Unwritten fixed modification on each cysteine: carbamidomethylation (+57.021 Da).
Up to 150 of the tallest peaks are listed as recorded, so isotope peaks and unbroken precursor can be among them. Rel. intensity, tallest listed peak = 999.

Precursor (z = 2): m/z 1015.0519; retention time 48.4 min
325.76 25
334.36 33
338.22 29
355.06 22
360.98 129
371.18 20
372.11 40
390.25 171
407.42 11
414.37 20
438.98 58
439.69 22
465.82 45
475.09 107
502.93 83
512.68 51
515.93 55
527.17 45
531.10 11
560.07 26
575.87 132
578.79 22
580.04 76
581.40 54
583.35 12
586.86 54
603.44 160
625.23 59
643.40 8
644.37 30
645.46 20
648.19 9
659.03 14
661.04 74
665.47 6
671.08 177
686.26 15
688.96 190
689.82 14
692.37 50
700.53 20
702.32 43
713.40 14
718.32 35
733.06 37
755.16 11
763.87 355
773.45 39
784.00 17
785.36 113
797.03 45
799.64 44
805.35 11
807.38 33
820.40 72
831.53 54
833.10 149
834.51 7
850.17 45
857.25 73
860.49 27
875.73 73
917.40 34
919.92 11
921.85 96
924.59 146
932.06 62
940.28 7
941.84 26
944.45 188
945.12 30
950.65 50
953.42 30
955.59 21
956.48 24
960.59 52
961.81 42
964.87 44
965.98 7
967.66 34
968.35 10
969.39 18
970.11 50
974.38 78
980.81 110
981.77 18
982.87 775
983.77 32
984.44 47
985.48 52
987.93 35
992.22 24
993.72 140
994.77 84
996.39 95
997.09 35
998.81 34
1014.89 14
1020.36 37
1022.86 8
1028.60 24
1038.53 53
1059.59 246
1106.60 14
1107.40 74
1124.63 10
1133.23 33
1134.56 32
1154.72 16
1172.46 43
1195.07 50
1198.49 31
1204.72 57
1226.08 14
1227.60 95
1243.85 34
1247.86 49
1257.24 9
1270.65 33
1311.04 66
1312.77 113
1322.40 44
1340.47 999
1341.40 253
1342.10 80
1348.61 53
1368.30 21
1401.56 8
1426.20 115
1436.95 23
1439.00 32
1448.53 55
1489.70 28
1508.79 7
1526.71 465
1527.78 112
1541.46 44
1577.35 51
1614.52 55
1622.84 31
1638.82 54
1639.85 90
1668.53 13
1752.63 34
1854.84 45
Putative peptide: M[Oxidation]IEIWPAIDLIDNKSVR
ID confidence: firm
Competing matches: none found
Formula: C91H149N23O27S; Monoisotopic mass: 2028.0714 Da; Precursor error: +8.8 ppm; Matched intensity: 41%; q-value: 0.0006; Protein's organism: Trichococcus patagoniensis; Order not fixed by the main ion series: M1-E3, P6-A7, N13-K14, S15-V16
Assignments:
y3+: 360.98
b3-H2O+: 372.11
b3+: 390.25
a4+: 475.09
b4+: 502.93
y5+: 603.44
b5-H2O+ or y12++: 671.08
b5+: 688.96
b5+ isotope: 689.82
y6+: 718.32
y13++: 763.87
y7+: 831.53
b7+: 857.25
y8+: 944.45
y9+: 1059.59
y10+: 1172.46
b10+: 1198.49
y12+: 1340.47
y12+ isotope: 1341.40
y13+: 1526.71
y13+ isotope: 1527.78
y14-NH3+: 1622.84
y14+: 1639.85
b16+: 1854.84

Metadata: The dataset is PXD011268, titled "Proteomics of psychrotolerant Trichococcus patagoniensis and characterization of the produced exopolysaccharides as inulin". Taxon: Trichococcus patagoniensis. Experimental condition: strain: DSM 18806T; material: cells; treatment: growth at 0 °C; extract: French press lysate, in-gel tryptic digest; fraction: gel slice d. The peptides result from digestion with trypsin. Fragmentation: CID; instrument: LTQ Orbitrap. Fragment masses are of low resolution, good to about 0.5 m/z.